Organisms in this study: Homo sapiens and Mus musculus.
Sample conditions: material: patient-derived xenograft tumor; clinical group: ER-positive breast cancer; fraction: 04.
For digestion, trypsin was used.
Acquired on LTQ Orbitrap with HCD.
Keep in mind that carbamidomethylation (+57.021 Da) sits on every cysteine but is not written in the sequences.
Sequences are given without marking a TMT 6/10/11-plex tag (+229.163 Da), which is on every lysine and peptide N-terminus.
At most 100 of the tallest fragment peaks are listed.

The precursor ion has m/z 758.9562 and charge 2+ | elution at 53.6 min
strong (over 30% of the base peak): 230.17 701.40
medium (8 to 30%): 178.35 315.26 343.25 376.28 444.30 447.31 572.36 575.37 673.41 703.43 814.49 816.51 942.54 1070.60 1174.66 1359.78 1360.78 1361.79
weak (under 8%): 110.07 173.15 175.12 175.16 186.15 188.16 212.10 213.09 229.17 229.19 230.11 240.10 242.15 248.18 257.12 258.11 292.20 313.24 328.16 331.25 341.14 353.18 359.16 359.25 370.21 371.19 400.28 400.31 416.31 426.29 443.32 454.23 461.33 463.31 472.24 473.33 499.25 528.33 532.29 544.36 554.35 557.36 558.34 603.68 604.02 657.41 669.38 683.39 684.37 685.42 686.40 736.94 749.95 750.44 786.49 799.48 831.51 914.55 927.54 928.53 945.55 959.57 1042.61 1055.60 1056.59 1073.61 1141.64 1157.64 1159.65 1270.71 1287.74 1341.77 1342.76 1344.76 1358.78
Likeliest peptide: LTQELQQAK
Est. probability: 99%
Formula: C61[13C]8H119N15[15N]2O20; Monoisotopic mass: 1515.9026 Da; Intensity explained: 78%; From protein: Centromere protein F (CENPF, P49454); Residues: 421-429; Protein's organism: Homo sapiens; Neutral mass: 1515.898 Da
What each peak is: int. TQ-H2O 212.10, int. TQ 230.11, cleaved tag 230.17, int. QE-H2O 240.10, int. LQ 242.15, int. QQ 257.12, int. QE 258.11, a1 315.26, int. QQA 328.16, int. TQE-H2O 341.14, b1 343.25, int. QEL-H2O 353.18, int. TQE 359.16, y1-NH3 359.25, int. LQQ 370.21, int. QEL 371.19, y1 376.28, a2 416.31, b2-H2O 426.29, b2 444.30, y2 447.31, int. TQEL 472.24, int. QELQ 499.25, a3 544.36, b3-H2O 554.35, y3-H2O 557.36, y3-NH3 558.34, b3 572.36, y3 575.37, a4 673.41, b4-H2O 683.39, b4-NH3 684.37, y4-H2O 685.42, y4-NH3 686.40, b4 701.40, y4 703.43, precursor-H2O 2+ 749.95, precursor-NH3 2+ 750.44, a5 786.49, y5-NH3 799.48, b5 814.49, y5 816.51, a6 914.55, y6-H2O 927.54, y6-NH3 928.53, b6 942.54, y6 945.55, a7 1042.61, y7-H2O 1055.60, y7-NH3 1056.59, b7 1070.60, y7 1073.61, b8 1141.64, y8-NH3 1157.64, y8 1174.66